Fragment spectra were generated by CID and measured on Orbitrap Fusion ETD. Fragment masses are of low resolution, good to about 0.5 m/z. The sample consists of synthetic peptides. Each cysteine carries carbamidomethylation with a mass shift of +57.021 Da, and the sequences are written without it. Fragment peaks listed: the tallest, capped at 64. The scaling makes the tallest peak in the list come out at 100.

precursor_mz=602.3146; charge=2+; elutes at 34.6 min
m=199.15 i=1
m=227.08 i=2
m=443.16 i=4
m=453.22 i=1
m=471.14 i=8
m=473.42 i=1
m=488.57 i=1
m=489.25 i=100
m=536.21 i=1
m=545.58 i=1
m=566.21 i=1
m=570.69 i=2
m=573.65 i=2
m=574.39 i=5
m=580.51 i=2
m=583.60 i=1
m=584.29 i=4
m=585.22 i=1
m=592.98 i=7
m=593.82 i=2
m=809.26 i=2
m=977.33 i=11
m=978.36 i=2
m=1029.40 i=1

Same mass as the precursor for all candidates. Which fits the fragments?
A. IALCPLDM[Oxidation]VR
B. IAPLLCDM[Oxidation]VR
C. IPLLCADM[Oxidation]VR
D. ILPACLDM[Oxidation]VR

ILPACLDM[Oxidation]VR, candidate D.

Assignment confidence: 99%
Labelled peaks:
977.33 y8
489.25 y8^2
227.08 b2
1029.40 b9
978.36 y8 isotope